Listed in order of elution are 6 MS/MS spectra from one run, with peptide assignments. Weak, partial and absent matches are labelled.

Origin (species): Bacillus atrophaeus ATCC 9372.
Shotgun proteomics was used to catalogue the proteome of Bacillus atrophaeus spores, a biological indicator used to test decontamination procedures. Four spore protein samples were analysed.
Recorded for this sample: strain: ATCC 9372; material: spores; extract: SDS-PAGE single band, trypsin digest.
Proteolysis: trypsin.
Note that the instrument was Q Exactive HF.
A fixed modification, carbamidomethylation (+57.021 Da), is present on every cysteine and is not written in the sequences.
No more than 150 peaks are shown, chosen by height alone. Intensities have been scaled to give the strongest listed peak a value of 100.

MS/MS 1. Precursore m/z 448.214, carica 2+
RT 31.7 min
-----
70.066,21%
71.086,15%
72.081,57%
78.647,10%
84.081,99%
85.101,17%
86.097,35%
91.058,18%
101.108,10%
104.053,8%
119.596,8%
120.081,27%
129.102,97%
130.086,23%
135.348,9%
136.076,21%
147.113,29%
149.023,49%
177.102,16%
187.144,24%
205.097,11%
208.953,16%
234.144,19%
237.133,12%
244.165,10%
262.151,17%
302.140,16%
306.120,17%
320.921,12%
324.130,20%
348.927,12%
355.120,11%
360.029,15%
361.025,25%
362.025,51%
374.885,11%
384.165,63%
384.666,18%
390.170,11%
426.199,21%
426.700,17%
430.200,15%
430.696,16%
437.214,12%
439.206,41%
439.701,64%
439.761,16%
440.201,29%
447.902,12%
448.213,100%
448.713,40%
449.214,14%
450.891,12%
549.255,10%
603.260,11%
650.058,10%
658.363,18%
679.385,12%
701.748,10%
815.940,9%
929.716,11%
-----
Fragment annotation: none
Proposed sequence: no peptide assigned

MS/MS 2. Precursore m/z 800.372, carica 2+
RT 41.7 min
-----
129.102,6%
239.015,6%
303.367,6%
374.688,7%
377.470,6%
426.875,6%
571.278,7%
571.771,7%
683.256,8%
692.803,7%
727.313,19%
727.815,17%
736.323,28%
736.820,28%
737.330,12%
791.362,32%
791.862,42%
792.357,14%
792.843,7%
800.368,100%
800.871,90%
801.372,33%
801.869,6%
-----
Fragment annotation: none
Proposed sequence: unassigned

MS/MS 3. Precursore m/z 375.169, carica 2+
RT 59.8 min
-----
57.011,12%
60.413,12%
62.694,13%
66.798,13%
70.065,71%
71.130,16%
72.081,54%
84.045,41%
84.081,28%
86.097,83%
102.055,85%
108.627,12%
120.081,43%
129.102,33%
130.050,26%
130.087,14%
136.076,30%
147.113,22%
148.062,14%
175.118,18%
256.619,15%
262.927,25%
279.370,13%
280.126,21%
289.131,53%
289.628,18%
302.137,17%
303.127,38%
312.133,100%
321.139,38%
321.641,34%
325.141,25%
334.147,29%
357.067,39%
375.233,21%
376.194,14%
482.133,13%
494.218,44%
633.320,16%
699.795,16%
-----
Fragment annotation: none
Proposed sequence: no confident match

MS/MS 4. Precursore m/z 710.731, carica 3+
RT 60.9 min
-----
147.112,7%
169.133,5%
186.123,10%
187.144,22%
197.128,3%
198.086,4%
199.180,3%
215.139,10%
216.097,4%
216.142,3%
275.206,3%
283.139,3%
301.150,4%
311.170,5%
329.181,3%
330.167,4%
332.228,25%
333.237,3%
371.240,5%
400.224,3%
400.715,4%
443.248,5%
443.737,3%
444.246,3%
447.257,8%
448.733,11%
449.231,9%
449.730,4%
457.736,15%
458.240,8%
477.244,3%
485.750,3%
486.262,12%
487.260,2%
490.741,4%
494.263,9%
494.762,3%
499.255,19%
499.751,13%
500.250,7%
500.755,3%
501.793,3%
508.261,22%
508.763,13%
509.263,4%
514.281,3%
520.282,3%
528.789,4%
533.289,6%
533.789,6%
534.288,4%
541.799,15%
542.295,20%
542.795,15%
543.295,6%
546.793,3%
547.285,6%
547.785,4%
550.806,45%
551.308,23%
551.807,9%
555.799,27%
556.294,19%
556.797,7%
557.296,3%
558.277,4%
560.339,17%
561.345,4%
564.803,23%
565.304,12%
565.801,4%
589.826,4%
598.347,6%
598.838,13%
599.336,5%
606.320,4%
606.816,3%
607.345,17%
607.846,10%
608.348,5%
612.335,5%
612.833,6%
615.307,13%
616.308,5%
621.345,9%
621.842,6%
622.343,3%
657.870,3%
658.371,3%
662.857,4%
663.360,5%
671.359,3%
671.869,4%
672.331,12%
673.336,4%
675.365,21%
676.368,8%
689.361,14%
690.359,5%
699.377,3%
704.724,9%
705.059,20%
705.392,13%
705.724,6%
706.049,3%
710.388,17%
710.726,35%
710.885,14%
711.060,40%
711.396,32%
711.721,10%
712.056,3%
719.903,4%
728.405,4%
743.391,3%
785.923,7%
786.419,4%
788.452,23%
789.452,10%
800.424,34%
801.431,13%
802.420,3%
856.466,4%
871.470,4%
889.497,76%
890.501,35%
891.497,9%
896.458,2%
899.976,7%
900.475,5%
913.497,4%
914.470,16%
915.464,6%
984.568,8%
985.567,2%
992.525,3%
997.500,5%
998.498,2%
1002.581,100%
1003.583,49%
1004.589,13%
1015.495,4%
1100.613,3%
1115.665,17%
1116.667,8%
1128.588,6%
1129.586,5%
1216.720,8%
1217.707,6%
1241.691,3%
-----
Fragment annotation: none
Proposed sequence: unassigned

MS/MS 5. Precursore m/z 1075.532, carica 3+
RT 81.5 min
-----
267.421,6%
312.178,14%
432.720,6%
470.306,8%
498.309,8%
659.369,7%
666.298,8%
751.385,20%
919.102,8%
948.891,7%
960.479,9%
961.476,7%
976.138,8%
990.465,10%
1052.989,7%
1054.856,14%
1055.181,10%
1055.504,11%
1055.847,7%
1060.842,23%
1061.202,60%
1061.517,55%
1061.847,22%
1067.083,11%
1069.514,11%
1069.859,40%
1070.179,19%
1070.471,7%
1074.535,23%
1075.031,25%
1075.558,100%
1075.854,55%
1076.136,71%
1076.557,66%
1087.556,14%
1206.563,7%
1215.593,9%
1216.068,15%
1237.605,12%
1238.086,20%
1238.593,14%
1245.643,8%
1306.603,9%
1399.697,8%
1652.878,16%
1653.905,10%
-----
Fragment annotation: none
Proposed sequence: unknown

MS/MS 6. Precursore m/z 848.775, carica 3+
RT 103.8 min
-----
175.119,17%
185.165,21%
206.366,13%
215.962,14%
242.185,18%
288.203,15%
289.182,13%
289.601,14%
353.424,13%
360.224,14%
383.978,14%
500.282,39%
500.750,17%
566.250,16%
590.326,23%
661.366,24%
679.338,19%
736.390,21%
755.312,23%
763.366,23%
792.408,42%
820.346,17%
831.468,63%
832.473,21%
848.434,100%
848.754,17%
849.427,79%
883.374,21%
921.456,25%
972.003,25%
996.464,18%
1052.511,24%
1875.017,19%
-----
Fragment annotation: none
Proposed sequence: no confident match